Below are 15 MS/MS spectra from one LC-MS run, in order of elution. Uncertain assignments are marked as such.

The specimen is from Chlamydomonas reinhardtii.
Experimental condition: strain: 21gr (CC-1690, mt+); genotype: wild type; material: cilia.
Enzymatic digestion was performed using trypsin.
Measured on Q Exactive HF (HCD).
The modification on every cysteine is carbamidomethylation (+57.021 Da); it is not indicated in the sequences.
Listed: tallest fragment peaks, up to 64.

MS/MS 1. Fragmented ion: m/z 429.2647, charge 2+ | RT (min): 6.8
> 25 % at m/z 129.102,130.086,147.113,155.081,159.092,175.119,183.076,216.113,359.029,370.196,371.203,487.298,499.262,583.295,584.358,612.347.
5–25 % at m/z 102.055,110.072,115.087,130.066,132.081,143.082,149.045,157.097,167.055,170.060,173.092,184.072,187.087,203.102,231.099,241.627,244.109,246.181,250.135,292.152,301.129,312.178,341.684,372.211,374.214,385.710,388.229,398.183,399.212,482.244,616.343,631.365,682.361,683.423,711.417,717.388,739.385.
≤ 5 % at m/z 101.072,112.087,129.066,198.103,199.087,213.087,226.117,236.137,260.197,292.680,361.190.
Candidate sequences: not identified
Neutral mass: 856.515 Da

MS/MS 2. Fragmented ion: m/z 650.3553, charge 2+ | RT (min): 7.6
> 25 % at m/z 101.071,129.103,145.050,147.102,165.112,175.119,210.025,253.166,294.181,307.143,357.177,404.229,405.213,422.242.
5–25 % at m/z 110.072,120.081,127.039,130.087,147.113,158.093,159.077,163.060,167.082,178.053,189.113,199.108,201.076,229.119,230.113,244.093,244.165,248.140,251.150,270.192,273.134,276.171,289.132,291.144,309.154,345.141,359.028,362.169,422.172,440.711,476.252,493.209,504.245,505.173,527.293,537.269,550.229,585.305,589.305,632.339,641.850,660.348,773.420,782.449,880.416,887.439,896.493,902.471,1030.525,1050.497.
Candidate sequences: no reliable match
Neutral mass: 1298.696 Da

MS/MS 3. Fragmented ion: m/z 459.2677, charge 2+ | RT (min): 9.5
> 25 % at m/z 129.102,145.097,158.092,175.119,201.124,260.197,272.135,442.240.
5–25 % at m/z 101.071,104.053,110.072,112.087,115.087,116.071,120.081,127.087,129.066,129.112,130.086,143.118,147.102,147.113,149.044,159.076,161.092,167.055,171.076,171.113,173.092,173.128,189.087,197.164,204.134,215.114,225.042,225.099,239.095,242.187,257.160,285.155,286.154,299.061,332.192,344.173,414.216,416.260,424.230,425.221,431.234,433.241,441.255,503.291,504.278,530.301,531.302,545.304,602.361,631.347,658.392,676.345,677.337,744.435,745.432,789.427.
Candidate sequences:
#1 KLMAVAER: likely, 75%
#2 something else: unlikely, 25%
Neutral mass: 916.521 Da
Peak identities: 175.119 y1 | 545.304 y5 | 676.345 y6 | 789.427 y7 | 242.187 b2 | 158.092 y1-NH3 | 286.154 y2-H2O | 104.053 Imm-M | 112.087 Imm-R-NH3 | 129.112 Imm-R

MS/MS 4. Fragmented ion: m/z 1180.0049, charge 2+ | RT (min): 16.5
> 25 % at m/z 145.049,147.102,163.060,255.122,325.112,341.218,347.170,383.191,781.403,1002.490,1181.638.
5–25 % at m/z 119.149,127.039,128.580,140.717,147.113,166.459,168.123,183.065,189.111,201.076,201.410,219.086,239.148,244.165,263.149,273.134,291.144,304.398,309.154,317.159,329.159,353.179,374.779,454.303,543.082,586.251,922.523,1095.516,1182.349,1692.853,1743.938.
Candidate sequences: not identified
Neutral mass: 2357.995 Da

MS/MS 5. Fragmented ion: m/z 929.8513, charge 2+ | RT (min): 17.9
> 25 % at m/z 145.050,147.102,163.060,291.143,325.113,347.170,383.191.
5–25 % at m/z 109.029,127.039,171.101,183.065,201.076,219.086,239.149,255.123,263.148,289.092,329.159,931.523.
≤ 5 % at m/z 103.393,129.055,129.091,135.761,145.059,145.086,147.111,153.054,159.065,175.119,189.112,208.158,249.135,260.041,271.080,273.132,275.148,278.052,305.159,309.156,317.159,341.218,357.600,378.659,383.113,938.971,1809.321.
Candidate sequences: unidentified
Neutral mass: 1857.688 Da

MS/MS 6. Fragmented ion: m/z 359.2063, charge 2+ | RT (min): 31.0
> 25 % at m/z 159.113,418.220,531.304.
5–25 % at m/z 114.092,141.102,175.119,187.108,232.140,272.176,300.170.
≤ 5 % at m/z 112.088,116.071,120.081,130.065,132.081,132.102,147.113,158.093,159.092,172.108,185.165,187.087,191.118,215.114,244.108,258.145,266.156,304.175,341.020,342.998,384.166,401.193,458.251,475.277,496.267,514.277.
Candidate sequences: unassigned
Neutral mass: 716.398 Da

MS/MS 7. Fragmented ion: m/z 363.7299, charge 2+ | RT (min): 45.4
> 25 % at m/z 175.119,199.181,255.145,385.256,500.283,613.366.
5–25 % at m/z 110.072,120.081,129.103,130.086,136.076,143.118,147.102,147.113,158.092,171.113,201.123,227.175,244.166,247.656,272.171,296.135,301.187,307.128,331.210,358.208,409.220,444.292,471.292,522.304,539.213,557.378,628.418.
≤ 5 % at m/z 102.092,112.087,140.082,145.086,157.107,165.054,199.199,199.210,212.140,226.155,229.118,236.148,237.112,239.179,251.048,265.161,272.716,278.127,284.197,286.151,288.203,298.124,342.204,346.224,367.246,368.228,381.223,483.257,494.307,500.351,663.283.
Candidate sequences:
#1 LAALNPK: possible, 40%
#2 LAAINPK: possible, 40%
#3 something else: unlikely, 20%
Mass alone cannot separate the I and L versions.
Neutral mass: 725.445 Da
Peak identities (first sequence): 147.113 y1 | 244.166 y2 | 358.208 y3 | 471.292 y4 | 236.148 y4²⁺ | 613.366 y6 | 129.103 y1-H2O | 130.086 y1-NH3 | 226.155 y2-H2O

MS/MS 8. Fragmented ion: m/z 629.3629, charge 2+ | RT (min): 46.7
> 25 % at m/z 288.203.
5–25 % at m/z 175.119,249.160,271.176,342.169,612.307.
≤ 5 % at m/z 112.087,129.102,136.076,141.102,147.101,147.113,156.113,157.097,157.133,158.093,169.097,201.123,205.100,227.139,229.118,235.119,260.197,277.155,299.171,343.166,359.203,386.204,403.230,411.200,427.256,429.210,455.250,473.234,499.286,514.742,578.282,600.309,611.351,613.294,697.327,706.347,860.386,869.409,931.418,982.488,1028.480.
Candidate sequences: none found
Neutral mass: 1256.711 Da

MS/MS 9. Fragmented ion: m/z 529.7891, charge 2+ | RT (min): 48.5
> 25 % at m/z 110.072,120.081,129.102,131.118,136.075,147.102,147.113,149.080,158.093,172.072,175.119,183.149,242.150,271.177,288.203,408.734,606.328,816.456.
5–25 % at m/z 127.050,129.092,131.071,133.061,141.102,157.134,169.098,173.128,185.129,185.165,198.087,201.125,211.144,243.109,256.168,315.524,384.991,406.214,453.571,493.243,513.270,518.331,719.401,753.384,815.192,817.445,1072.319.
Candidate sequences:
#1 GNAPILSMGAK: confident, 98%
Cleavages seen: 7 of 10
Neutral mass: 1057.564 Da
Order not shown by the fragments: G1-N2, M8-A10
Peak identities: 147.113 y1 | 406.214 y4 | 493.243 y5 | 606.328 y6 | 719.401 y7 | 816.456 y8 | 408.734 y8²⁺ | 172.072 b2 | 243.109 b3 | 129.102 y1-H2O | 201.125 y2-NH3

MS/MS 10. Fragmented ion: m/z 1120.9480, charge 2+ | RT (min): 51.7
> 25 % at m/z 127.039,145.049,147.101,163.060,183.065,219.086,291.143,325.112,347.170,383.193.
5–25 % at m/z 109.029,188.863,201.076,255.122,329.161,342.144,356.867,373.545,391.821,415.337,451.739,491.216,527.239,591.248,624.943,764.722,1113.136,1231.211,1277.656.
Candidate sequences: no reliable match
Neutral mass: 2239.881 Da

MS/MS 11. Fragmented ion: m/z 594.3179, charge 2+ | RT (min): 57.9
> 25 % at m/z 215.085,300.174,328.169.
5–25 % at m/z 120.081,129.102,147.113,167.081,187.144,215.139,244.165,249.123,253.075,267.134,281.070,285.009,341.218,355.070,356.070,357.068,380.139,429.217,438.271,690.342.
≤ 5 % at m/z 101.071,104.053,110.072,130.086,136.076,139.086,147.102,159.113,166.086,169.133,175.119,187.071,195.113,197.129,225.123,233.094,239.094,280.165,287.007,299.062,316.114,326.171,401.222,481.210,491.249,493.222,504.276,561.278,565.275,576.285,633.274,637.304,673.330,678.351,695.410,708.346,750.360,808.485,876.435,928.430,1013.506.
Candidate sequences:
#1 RFQEFYGLK: possible, 60%
#2 something else: possible, 40%
Neutral mass: 1186.621 Da
Peak identities: 147.113 y1 | 561.278 b4 | 708.346 b5 | 928.430 b7 | 129.102 y1-H2O | 130.086 y1-NH3 | 1013.506 y8-H2O | 690.342 b5-H2O | 101.071 Imm-Q | 120.081 Imm-F | 136.076 Imm-Y

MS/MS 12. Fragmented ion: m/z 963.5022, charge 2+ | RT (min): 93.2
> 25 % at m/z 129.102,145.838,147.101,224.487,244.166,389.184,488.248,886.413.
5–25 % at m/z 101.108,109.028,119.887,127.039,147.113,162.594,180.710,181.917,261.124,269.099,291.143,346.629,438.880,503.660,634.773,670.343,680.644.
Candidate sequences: none found
Neutral mass: 1924.990 Da

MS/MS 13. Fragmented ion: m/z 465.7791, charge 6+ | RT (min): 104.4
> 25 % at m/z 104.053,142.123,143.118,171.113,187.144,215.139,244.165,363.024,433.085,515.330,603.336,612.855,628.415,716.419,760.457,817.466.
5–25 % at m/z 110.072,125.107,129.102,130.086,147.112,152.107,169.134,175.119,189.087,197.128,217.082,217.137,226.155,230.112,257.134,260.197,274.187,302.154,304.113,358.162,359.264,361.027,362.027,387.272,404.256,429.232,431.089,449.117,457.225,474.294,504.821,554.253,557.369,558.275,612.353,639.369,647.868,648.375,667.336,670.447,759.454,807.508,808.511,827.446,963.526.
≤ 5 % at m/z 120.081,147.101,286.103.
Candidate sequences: unassigned
Neutral mass: 2788.631 Da

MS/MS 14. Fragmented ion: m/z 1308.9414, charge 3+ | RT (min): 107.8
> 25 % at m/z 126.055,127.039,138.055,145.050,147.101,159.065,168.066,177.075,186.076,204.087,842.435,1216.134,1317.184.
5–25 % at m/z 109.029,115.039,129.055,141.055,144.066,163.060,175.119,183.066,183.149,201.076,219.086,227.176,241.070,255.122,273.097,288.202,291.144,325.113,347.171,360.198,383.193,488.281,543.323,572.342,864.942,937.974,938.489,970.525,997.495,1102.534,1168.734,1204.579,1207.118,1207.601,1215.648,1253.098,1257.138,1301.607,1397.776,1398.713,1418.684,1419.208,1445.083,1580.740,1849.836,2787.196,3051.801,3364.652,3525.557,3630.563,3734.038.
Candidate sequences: not identified
Neutral mass: 3923.802 Da

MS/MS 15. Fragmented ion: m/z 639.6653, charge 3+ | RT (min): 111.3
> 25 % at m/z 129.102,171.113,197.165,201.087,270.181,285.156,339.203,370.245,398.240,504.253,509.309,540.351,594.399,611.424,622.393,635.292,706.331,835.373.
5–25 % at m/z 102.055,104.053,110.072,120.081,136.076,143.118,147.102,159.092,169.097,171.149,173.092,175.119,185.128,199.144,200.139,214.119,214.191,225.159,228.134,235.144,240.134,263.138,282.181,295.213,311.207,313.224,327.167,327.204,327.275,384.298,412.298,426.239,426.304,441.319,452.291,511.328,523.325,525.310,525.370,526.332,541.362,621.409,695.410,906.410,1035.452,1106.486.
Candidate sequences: no confident match
Neutral mass: 1915.974 Da